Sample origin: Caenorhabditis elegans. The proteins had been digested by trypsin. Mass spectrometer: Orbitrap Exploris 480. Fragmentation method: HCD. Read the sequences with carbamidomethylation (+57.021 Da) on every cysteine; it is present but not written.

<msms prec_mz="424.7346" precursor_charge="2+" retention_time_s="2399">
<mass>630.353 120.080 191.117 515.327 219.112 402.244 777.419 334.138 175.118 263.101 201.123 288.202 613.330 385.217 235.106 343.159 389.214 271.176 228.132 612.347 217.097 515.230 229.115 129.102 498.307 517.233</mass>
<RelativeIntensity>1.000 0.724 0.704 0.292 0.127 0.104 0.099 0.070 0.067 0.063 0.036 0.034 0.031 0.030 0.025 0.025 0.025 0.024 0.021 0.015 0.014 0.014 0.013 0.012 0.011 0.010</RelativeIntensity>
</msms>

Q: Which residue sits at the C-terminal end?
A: Arginine, symbol R.

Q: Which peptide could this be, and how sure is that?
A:
  AFN[+0.9840]NLIR (0.85)
  AFN[+0.9840]LNIR (0.15)

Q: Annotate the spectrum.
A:
120.080,imm F
175.118,y1
191.117,a2
219.112,b2
228.132,NL internal
235.106,FN[+0.9840]-CO internal
263.101,FN[+0.9840] internal
271.176,y2-NH3
288.202,y2
334.138,b3
343.159,N[+0.9840]NL internal
389.214,y6++
515.327,y4
613.330,y5-NH3
630.353,y5
777.419,y6

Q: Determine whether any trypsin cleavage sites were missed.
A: Zero missed sites.